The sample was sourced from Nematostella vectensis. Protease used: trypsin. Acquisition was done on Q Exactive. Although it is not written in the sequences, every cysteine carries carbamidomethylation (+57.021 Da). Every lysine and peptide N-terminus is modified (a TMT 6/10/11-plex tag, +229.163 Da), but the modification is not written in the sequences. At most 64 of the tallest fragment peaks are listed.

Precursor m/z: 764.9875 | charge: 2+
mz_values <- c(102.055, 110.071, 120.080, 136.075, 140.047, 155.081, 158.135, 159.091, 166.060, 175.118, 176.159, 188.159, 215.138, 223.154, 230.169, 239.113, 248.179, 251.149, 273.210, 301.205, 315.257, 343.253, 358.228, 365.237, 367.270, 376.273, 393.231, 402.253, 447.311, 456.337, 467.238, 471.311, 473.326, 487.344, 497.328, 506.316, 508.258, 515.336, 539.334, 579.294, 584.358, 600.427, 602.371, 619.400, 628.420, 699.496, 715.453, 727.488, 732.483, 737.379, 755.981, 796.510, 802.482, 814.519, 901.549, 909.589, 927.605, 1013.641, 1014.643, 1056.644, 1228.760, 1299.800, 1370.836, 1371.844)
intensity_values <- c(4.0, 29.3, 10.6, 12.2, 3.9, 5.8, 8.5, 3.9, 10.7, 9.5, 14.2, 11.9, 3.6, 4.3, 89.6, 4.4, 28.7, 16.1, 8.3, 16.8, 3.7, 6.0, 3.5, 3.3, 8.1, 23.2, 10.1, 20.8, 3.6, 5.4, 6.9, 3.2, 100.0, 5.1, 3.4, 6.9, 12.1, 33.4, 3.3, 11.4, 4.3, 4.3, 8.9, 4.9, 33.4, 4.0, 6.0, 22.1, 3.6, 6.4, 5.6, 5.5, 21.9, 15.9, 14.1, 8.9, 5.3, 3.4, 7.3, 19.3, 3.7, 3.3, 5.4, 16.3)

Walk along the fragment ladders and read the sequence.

The precursor's neutral mass is 1527.960 Da, given m/z 764.9875 and charge 2+.

Reading the y ions from the C-terminus, with water plus a proton (19.018) as the start:
y1 376.273: +357.255 = K(+229.16)
y2 473.326: +97.053 = P
y3 602.371: +129.045 = E
y4 715.453: +113.082 = L/I
y5 802.482: +87.029 = S
y6 901.549: +99.067 = V
y7 1014.643: +113.094 = L/I
y9 1228.760: +214.117 = possibly L/I + T (order not shown)
Subtracting the last y ion from MH+: 300.21 = A with the terminal +229.16

From a start of one proton (1.007), the b ions read from the N-terminal end:
b1 301.205: +300.198 = A with the terminal +229.16
b2 402.253: +101.048 = T
b3 515.336: +113.083 = L/I
b4 628.420: +113.084 = L/I
b5 727.488: +99.068 = V
b6 814.519: +87.031 = S
b7 927.605: +113.086 = L/I
b8 1056.644: +129.039 = E
End of the b ladder to MH+ - H2O: 454.31 = possibly K(+229.16) + P (order not shown)

Result: ATLLVSLEPK, 1527.964 Da (calculated). The masses do not tell L from I, so that choice is not read from the ladders.

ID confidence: confident, 99%
What each peak is:
m/z 102.055: Imm-E
m/z 215.138: int TL
m/z 230.169: intact tag
m/z 273.210: a1
m/z 301.205: b1
m/z 376.273: y1
m/z 393.231: y5-NH3²⁺
m/z 402.253: b2
m/z 473.326: y2
m/z 487.344: a3
m/z 497.328: b3-H2O
m/z 515.336: b3
m/z 584.358: y3-H2O
m/z 600.427: a4
m/z 602.371: y3
m/z 628.420: b4
m/z 699.496: a5
m/z 715.453: y4
m/z 727.488: b5
m/z 755.981: p-H2O²⁺
m/z 796.510: b6-H2O
m/z 802.482: y5
m/z 814.519: b6
m/z 901.549: y6
m/z 909.589: b7-H2O
m/z 927.605: b7
m/z 1014.643: y7
m/z 1056.644: b8
m/z 1228.760: y9